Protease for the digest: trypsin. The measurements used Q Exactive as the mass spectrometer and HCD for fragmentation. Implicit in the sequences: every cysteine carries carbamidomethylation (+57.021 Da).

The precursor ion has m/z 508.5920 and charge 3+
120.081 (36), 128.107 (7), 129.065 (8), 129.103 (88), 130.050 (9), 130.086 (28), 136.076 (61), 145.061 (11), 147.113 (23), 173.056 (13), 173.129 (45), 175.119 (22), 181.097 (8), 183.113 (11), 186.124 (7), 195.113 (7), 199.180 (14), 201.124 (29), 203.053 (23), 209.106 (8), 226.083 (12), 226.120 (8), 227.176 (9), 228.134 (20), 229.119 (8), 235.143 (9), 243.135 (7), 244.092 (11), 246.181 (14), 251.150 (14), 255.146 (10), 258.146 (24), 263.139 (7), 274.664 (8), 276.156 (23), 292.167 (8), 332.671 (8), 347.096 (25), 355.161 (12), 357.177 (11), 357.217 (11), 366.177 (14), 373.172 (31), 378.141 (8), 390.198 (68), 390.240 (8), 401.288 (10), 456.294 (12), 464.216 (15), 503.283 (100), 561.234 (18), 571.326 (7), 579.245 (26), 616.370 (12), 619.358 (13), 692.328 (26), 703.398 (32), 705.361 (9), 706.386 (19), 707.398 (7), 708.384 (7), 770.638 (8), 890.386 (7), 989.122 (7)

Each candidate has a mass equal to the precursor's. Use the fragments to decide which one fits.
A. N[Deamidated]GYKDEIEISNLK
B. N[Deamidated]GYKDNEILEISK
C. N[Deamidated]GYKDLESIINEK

C, peptide N[Deamidated]GYKDLESIINEK. b and y ion matches: 5 for A, 4 for B and 10 for C.

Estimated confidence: 95%
Assigned peaks:
ion	m/z
y1-H2O	129.103
y1-NH3	130.086
Y immonium	136.076
a2	145.061
y1	147.113
b2	173.056
SI-CO internal	173.129
SI-H2O internal	183.113
II-CO internal	199.180
SI internal	201.124
NE-H2O internal	226.083
II internal	227.176
IN internal	228.134
DL internal	229.119
LE internal	243.135
NE internal	244.092
y2-H2O	258.146
y2	276.156
YK internal	292.167
INE internal	357.177
y3-NH3	373.172
y3	390.198
b4	464.216
y4	503.283
b5-H2O	561.234
b5	579.245
y5	616.370
b6	692.328
y6	703.398
b8-H2O	890.386